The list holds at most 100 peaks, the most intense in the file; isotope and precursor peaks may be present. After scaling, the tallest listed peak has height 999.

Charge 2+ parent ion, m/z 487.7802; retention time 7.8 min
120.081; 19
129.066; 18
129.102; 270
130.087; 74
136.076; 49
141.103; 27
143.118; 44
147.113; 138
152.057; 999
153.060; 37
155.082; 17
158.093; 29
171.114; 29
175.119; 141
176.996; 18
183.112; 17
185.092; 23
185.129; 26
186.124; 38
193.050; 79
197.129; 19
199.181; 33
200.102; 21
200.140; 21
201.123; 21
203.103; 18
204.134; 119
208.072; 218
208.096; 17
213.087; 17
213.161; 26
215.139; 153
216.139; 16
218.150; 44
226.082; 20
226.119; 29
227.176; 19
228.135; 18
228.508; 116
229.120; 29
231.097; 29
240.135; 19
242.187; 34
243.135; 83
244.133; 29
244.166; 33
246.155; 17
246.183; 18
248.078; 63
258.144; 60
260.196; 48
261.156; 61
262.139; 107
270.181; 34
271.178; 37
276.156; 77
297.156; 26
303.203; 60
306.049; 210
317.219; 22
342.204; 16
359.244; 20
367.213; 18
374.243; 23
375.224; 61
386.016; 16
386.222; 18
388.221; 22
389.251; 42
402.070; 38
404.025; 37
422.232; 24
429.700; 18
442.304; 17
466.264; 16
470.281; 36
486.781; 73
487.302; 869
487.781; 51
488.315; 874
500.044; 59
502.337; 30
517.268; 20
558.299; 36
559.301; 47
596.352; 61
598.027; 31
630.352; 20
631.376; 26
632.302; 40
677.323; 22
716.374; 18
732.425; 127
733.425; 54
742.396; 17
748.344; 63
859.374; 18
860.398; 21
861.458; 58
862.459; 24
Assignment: IETEIKNK
Conf.: 99%
Runners-up: none found
Theoretical neutral mass: 973.5444 Da; Intensity explained: 17%; Bonds covered: 7 of 7; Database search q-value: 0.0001; Protein: Calcyclin-binding protein (CACYBP, Q9HB71); Precursor neutral mass: 973.546 Da
Fragment assignments: y1 at 147.11; y2 at 261.16; y3 at 389.25; y4 at 502.34; y5 at 631.38; y6 at 732.43; y7 at 861.46; b2 at 243.14; y1-H2O at 129.10; y1-NH3 at 130.09; y2-NH3 at 244.13; y7-H2O(2+) at 422.23; a2 at 215.14; parent(2+) at 487.78; y6 iso1 at 733.43; y7 iso1 at 862.46

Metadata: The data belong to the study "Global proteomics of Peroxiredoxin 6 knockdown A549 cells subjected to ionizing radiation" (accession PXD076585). The sample derives from Homo sapiens. The sample: strain: A549; material: cells. The protease used was trypsin. Instrument = Orbitrap Exploris 480; fragmentation = HCD.